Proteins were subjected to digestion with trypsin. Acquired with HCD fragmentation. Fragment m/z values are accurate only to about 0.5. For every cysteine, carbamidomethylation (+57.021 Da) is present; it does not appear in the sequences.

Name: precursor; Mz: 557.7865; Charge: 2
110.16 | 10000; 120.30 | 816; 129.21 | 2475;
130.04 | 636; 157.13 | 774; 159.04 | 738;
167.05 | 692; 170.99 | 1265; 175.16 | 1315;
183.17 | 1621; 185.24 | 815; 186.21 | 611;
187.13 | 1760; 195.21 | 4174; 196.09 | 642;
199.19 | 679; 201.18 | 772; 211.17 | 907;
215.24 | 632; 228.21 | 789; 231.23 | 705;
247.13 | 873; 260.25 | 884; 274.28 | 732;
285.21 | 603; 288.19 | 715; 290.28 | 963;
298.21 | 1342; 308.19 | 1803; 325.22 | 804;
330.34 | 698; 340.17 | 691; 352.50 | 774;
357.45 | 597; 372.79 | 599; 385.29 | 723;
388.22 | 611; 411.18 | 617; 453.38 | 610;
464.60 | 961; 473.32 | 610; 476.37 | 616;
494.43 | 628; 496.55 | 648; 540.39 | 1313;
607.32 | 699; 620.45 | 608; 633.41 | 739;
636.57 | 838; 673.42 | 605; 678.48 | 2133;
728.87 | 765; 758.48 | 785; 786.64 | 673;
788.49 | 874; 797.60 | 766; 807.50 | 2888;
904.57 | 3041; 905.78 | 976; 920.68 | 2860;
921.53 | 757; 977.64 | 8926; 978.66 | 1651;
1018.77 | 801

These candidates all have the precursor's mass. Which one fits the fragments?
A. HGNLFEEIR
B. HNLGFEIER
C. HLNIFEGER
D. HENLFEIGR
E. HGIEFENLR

HGIEFENLR, candidate E. Matched ions (b and y): 7 for A, 4 for B, 2 for C, 5 for D and 10 for E.

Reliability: 99%
Identified fragments: Imm-F (120.30), y_1-H2O (157.13), y_1 (175.16), b_2 (195.21), y_2 (288.19), b_3-H2O (290.28), b_3 (308.19), y_3-NH3 (385.29), y_5 (678.48), y_6 (807.50), y_7 (920.68), y_7 isotope (921.53), y_8 (977.64), y_8 isotope (978.66)